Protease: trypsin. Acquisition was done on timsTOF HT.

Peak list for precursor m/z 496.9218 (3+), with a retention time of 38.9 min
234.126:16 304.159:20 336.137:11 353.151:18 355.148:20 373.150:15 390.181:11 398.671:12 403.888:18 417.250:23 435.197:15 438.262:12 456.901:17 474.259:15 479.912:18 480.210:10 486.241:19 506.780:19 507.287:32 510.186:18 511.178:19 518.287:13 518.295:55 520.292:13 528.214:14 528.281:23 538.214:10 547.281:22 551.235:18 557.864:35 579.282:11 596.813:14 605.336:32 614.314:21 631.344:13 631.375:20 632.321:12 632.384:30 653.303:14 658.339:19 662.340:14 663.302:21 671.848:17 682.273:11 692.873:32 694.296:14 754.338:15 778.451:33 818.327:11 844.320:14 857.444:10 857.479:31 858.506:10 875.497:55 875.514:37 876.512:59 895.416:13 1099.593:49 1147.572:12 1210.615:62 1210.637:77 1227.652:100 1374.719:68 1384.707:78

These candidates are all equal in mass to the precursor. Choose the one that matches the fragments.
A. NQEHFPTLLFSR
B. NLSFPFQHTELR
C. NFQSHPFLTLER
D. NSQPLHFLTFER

C
Matched b and y ions: 3 for A, 4 for B, 12 for C and 2 for D.

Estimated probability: 0.90
Peak annotations:
| m/z | ion |
|---|---|
| 304.159 | y2+ |
| 417.250 | y3+ |
| 518.295 | y4+ |
| 631.375 | y5+ |
| 778.451 | y6+ |
| 875.497 | y7+ |
| 506.780 | y8++ |
| 1099.593 | y9+ |
| 1227.652 | y10+ |
| 1374.719 | y11+ |
| 390.181 | b3+ |
| 486.241 | b8++ |
| 857.479 | y7-H2O+ |
| 1210.615 | y10-NH3+ |
| 373.150 | b3-NH3+ |
| 694.296 | b6-NH3+ |
| 234.126 | a2+ |